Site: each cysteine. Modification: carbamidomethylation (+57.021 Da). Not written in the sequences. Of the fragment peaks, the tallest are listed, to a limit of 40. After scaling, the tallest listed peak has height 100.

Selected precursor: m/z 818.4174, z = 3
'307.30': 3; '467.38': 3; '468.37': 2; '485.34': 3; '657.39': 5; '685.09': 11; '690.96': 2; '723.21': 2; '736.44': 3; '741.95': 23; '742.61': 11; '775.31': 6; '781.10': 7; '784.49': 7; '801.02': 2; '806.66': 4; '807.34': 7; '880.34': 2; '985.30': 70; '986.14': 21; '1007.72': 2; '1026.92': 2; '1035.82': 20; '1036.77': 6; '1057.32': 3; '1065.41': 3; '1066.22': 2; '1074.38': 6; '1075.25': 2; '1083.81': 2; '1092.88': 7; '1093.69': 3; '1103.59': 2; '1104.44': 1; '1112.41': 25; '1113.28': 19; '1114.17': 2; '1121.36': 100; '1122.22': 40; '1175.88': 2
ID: LVGNTPIQVDVTLLQSDTHDCK, probability 90%
Cleavages seen: 7 of 21; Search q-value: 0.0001; Measured neutral mass: 2452.230 Da; Order not shown by the fragments: L1-V2, P6-L13, L14-S16, D17-D20, C21-K22
Labelled peaks: y2 (307.30), b5 (485.34), y18-H2O³⁺ or y18-NH3³⁺ (685.09), y20-H2O³⁺ (741.95), y6 (775.31), y17²⁺ (985.30), b19-H2O²⁺ (1007.72), y18²⁺ (1035.82), b20²⁺ (1074.38), y19²⁺ (1092.88), y9 (1103.59), y9 iso1 (1104.44), y20-H2O²⁺ or y20-NH3²⁺ (1112.41), y20²⁺ (1121.36)

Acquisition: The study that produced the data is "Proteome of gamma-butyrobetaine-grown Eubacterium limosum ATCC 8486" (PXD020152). The sample is from Eubacterium limosum. Sample conditions: strain: ATCC 8486; genome: CP019962.1; material: cells; treatment: gamma-butyrobetaine as growth substrate; dose: 50 mM; medium: defined anaerobic low salt medium. Protein digestion was performed with trypsin. Instrument | Orbitrap Fusion. Fragments were measured at unit resolution, so match them within 0.5 m/z.